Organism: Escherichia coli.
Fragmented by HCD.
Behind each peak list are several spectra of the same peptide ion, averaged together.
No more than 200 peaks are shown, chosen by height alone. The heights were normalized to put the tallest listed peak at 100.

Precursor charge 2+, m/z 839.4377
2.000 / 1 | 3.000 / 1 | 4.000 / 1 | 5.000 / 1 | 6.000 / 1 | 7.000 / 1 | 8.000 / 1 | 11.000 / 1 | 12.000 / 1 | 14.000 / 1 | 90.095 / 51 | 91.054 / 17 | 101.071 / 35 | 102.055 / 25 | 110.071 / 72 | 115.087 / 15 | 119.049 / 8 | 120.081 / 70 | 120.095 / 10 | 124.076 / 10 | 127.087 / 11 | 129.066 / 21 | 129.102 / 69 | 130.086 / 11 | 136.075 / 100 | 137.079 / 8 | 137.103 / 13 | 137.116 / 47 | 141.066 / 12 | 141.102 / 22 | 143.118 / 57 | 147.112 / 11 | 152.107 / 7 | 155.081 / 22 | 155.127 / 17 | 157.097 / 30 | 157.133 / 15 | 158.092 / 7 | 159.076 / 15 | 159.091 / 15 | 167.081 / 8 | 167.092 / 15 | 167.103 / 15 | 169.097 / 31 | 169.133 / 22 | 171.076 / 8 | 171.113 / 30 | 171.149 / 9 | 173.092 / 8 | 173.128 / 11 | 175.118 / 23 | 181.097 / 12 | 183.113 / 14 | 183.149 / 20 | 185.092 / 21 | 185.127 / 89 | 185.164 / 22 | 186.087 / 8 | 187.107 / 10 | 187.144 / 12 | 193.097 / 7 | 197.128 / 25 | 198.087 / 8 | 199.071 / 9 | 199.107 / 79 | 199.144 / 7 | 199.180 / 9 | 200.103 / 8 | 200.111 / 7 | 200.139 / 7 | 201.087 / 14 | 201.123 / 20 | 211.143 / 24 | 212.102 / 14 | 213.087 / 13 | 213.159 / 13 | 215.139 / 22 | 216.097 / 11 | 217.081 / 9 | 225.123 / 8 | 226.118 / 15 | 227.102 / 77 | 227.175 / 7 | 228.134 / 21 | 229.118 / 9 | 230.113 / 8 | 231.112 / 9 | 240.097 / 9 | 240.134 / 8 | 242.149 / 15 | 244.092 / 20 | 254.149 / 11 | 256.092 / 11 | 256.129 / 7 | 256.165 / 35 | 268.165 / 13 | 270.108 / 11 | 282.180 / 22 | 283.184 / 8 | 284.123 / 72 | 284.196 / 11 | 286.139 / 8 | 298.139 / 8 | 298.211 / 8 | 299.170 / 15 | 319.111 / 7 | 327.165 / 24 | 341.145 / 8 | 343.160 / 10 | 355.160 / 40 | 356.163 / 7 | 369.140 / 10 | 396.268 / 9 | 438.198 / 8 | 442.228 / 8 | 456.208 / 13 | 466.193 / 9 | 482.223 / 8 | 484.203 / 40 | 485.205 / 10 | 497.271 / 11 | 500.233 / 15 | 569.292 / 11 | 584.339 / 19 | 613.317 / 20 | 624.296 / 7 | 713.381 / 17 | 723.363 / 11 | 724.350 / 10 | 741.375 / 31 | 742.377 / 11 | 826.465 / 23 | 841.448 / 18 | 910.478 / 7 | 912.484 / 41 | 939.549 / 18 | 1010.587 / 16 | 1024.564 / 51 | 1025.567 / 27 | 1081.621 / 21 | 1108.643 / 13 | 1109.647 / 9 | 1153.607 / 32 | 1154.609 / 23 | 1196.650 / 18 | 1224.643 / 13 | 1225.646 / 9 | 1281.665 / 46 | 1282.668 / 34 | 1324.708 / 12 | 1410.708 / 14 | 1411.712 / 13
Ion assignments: imm(Q) at 101.071, imm(E) at 102.055, a2 at 143.118, b2 at 171.113, y1 at 185.127, b3 at 268.165, y4-H2O at 482.223, y4 at 500.233, y5 at 613.317, y6-H2O at 723.363, y6-NH3 at 724.350, y6 at 741.375, y6 13C at 742.377, y9 at 1024.564, y9 13C at 1025.567, y10 at 1153.607, y10 13C at 1154.609, y11 at 1224.643, y11 13C at 1225.646, y12 at 1281.665, y12 13C at 1282.668, y13 at 1410.708, y13 13C at 1411.712
Call: GLPEGAEIAVQLEGER[Label:13C(6)15N(4)]
Estimated probability: 99%
Backbone bonds with an ion: 10 of 15
Protein match: Beta sliding clamp (dnaN, P0A988)
Position in protein: 81-96
Stretches of unproven order: G1-L2, I8-V10, E13-E15